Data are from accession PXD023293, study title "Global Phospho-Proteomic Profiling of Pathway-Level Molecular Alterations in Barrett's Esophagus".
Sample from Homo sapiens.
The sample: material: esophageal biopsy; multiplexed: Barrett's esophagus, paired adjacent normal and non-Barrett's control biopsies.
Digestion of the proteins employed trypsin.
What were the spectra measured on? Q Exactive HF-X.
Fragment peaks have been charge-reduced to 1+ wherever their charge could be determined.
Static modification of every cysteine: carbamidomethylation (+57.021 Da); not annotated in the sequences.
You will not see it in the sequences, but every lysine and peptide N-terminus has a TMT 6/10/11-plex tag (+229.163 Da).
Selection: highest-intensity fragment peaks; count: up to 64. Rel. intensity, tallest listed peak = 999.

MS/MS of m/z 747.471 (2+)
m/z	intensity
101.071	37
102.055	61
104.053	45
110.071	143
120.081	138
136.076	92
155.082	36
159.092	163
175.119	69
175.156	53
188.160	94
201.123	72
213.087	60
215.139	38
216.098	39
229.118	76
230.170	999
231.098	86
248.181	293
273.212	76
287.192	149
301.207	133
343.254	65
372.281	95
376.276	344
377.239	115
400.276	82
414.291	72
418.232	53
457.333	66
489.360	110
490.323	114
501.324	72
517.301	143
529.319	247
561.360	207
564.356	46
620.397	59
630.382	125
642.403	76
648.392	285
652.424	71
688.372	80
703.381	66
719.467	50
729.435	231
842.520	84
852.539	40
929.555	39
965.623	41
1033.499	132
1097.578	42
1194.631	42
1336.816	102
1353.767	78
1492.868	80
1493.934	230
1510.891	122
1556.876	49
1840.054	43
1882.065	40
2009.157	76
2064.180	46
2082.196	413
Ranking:
1. ALDLSLYLK	99%
Modifications: only the fixed ones; Calculated mass: 1492.9271 Da; Cleavages seen: 8 of 8; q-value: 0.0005; Protein's organism: Homo sapiens; Observed mass: 1492.927 Da
Peak labels:
376.276 y1 +K
489.360 y2 +L
652.424 y3 +Y
852.539 y5 +SL
965.623 y6 +L
301.207 b1 +A
414.291 b2 +L
529.319 b3 +D
642.403 b4 +L
729.435 b5 +S
842.520 b6 +L
273.212 a1
501.324 a3
1493.934 prec
136.076 Y immonium
230.170 tag ion